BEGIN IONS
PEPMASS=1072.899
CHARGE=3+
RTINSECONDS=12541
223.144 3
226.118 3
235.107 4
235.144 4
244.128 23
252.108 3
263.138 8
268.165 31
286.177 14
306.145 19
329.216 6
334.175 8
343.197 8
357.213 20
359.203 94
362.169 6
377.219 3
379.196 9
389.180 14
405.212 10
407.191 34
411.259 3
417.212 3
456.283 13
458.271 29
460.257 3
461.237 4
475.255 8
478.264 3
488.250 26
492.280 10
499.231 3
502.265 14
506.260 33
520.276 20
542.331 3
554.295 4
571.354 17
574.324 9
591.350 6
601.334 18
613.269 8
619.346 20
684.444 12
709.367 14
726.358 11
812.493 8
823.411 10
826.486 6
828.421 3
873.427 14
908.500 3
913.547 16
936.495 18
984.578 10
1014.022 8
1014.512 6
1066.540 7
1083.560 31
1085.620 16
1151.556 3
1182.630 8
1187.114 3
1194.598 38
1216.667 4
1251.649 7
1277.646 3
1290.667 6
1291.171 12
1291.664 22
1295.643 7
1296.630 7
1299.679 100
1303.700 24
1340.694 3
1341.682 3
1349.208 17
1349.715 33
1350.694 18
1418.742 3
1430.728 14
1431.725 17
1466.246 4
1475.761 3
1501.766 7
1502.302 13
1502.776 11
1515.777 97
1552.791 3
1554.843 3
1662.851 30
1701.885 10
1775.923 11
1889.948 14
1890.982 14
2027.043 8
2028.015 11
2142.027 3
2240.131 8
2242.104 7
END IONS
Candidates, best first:
1) ITAAYVPLPTYHNLFPDSMTATQLLVPSR (confident)
Chemical formula: C148H230N36O42S
Theoretical neutral mass: 3215.6689 Da
Cleavages seen: 22 of 28
From protein: RNA-binding protein 39 (RBM39, Q14498)
Organism: Homo sapiens
Measured neutral mass: 3215.675 Da
Order not fixed by the main ion series: I1-T2, P7-L8, P9-Y11, P27-R29
Marked peaks: 226.118: int(TAA-H2O), 235.107: int(AY), 235.144: int(YV-CO), 244.128: int(TAA), 252.108: int(HN), 263.138: int(YV), 268.165: b3-H2O, 286.177: b3, 306.145: int(AAY), 329.216: a4, 334.175: int(AYV), 343.197: int(TQL), 357.213: b4, 359.203: y3, 362.169: int(PTY), 405.212: int(AAYV), 407.191: int(TAAY), 456.283: int(TQLL), 458.271: y4, 475.255: int(LPTY), 492.280: a5, 499.231: int(PTYH), 502.265: b5-H2O, 520.276: b5, 571.354: y5, 591.350: a6, 601.334: b6-H2O, 613.269: int(PTYHN), 619.346: b6, 684.444: y6, 709.367: int(PLPTYH), 726.358: int(PTYHNL), 812.493: y7, 823.411: y15-NH3 2+, 913.547: y8, 936.495: y17-H2O 2+, 984.578: y9, 1014.022: y18 2+, 1066.540: b19 2+, 1085.620: y10, 1194.598: y21 2+, 1216.667: y11, 1290.667: y23-H2O 2+, 1291.171: y23-NH3 2+, 1291.664: y23-NH3 2+ M+1, 1299.679: y23 2+, 1303.700: y12, 1340.694: y24-NH3 2+, 1349.208: y24 2+, 1349.715: y24 2+ M+1, 1418.742: y13, 1430.728: y25 2+, 1466.246: y26 2+, 1501.766: y27 2+, 1515.777: y14, 1554.843: b14, 1662.851: y15, 1701.885: b15, 1775.923: y16, 1889.948: y17, 2027.043: y18

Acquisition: The biological material was derived from Homo sapiens. Sample conditions: strain: LoVo. Ion dissociation was performed by HCD.